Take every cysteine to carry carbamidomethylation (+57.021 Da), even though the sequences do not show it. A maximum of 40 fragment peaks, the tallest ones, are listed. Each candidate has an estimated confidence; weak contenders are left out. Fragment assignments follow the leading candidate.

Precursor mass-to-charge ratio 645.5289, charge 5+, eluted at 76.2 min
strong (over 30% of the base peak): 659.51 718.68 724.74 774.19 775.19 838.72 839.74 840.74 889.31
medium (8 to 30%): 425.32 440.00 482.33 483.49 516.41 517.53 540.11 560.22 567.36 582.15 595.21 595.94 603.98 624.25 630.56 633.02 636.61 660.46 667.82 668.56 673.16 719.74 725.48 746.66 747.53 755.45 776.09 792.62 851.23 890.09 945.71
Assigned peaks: 603.98 (y10++); 774.19 (y13++); 838.72 (y14++); 792.62 (y20+++); 425.32 (b7++); 517.53 (b9++); 718.68 (b12++); 775.19 (b13++); 839.74 (b14++); 889.31 (b15++); 945.71 (b16++)
Peptide matches:
- KLEEVLHLAELCIEVLQQNEEHHAEGR [90%]
Mods: only the fixed ones
Calculated monoisotopic mass: 3222.6092 Da
Precursor error: -0.3 ppm
Cleavages seen: 8 of 26
Protein: Calcium-dependent secretion activator 2 (Cadps2, Q8BYR5)
Residues: 837-863
Taxon: Mus musculus
Precursor neutral mass: 3222.608 Da
Residues whose order the peaks leave open: K1-H7, L8-A9, E10-C12, Q18-R27

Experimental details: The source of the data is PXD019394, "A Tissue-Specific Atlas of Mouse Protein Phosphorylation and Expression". This one is from Mus musculus. Sample details: run type: fraction series; material: brain; extract: whole proteome, in-gel tryptic digest; fraction: 4. enzyme=trypsin. Instrument used: LTQ Orbitrap. Fragmentation used: CID. Fragment masses are of low resolution, good to about 0.5 m/z.